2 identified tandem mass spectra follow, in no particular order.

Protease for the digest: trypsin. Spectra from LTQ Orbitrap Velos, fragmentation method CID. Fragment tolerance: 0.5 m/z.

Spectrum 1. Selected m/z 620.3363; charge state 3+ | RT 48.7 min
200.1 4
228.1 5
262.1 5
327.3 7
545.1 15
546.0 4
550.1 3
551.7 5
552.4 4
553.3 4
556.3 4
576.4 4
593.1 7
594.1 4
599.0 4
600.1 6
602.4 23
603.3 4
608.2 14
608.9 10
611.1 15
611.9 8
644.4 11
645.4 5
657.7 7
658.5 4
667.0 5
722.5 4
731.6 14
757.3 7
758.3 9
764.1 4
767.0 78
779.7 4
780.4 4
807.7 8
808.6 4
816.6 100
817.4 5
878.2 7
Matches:
1. NLVAEM(+15.99)KDGQLVIVDAK 0.99
Chemical formula: C80H139N21O27S
Matched intensity: 66%
Interpreted peaks:
200.1 4 n/a
228.1 5 b2
262.1 5 n/a
327.3 7 b3
545.1 15 y5 or y15 3+
546.0 4 n/a
550.1 3 n/a
551.7 5 b10 2+
552.4 4 n/a
553.3 4 n/a
556.3 4 n/a
576.4 4 n/a
593.1 7 n/a
594.1 4 n/a
599.0 4 n/a
600.1 6 n/a
602.4 23 n/a
603.3 4 n/a
608.2 14 b11 2+
608.9 10 n/a
611.1 15 n/a
611.9 8 n/a
644.4 11 y6
645.4 5 y6 M+1
657.7 7 n/a
658.5 4 n/a
667.0 5 y12 2+
722.5 4 n/a
731.6 14 y13 2+
757.3 7 y7
758.3 9 y14-H2O 2+ or y14-NH3 2+
764.1 4 b14 2+
767.0 78 y14 2+
779.7 4 n/a
780.4 4 n/a
807.7 8 y15-H2O 2+
808.6 4 n/a
816.6 100 y15 2+
817.4 5 n/a
878.2 7 n/a

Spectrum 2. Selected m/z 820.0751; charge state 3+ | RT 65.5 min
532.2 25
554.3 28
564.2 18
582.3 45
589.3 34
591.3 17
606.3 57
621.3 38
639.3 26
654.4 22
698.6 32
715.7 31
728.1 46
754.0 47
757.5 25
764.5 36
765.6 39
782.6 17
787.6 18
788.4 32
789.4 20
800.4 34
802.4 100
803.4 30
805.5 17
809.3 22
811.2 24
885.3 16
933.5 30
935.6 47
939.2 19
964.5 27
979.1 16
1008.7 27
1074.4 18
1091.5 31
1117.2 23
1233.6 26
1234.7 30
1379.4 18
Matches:
1. AIEEEFDVSAAAPVAVAGAAGGDAAAK 0.90
Chemical formula: C106H168N28O39
Matched intensity: 30%
Interpreted peaks:
532.2 25 y6
554.3 28 b5-H2O
564.2 18 n/a
582.3 45 n/a
589.3 34 y7
591.3 17 n/a
606.3 57 n/a
621.3 38 n/a
639.3 26 n/a
654.4 22 n/a
698.6 32 n/a
715.7 31 b14 2+
728.1 46 n/a
754.0 47 n/a
757.5 25 n/a
764.5 36 n/a
765.6 39 n/a
782.6 17 n/a
787.6 18 n/a
788.4 32 y10
789.4 20 y10 M+1
800.4 34 b16 2+
802.4 100 n/a
803.4 30 n/a
805.5 17 n/a
809.3 22 n/a
811.2 24 n/a
885.3 16 n/a
933.5 30 b8
935.6 47 b20 2+
939.2 19 n/a
964.5 27 n/a
979.1 16 n/a
1008.7 27 y23 2+
1074.4 18 n/a
1091.5 31 b10
1117.2 23 n/a
1233.6 26 b12
1234.7 30 n/a
1379.4 18 n/a